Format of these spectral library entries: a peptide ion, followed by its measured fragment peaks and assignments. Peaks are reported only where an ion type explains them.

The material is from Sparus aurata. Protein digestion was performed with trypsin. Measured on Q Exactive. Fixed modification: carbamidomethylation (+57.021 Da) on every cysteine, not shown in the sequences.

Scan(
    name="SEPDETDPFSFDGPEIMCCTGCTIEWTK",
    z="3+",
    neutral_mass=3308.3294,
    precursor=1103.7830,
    mass=[558.2015, 1415.5673, 994.4604, 1546.6091, 434.2376, 563.2787, 248.1592, 1255.5399, 227.1013, 1095.5067, 342.1275, 540.1921, 594.2542, 340.1847, 937.4409, 777.4108, 1650.6316, 774.2704, 284.1227, 1018.3949],
    ab=[1000, 485, 478, 462, 427, 409, 406, 340, 296, 287, 260, 211, 197, 160, 158, 155, 155, 152, 143, 138],
    ann=["b5", "y11", "y8", "y12", "y3", "y4", "y2", "y10", "int(EP)", "y9", "int(EPD)", "b5-H2O", "int(PFSFD)", "int(PEI)", "y7", "y6", "b15", "b7", "int(GPE)", "b9"]
)
Conf.: very high, 99%

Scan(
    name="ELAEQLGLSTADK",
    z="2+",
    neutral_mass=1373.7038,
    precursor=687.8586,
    mass=[215.1376, 691.3569, 804.4403, 243.1323, 201.0857, 185.1273, 521.2531, 1132.5776, 102.0547, 932.4976, 915.4750, 157.1325, 1061.5428, 329.1432, 296.1585, 147.1118, 129.1016, 434.2218, 262.1379, 101.0707, 333.1746, 284.1947, 225.1215, 240.0961, 425.1999, 258.1069, 314.1691],
    ab=[1000, 877, 454, 379, 366, 327, 312, 258, 256, 193, 193, 190, 189, 181, 176, 163, 162, 161, 159, 147, 143, 136, 125, 115, 115, 114, 104],
    ann=["a2", "y7", "y8", "b2", "int(AE)", "int(LA)", "y5", "y11", "a1", "y9", "y9-NH3", "int(LA-CO)", "y10", "int(AEQ)", "b3-H2O", "y1", "y1-H2O", "y4", "y2", "immonium Q", "y3", "int(LGL)", "b2-H2O", "int(EQ-H2O)", "b4-H2O", "int(EQ)", "b3"]
)
Conf.: very high, 99%

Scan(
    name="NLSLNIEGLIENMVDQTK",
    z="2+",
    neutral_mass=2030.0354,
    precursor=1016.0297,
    mass=[228.1323, 297.1532, 1376.6625, 1247.6239, 200.1375, 315.1630, 491.2413, 964.4326, 1077.5137, 147.1115, 201.1215, 1490.7443, 173.1268, 1489.7423, 410.2365, 835.3893, 590.3094, 226.0802, 244.0906, 1603.7844, 428.2472, 946.4192, 655.3714, 525.2642],
    ab=[1000, 996, 729, 715, 694, 556, 483, 466, 440, 433, 383, 356, 355, 323, 317, 297, 277, 265, 257, 256, 230, 223, 216, 213],
    ann=["b2", "b3-H2O", "y12", "y11", "a2", "b3", "y4", "y8", "y9", "y1", "int(LS)", "y13 isotope", "int(LS-CO)", "y13", "b4-H2O", "y7", "y5", "int(EN-H2O)", "int(EN)", "y14", "b4", "y8-H2O", "b6", "b5-NH3"]
)
Conf.: very high, 99%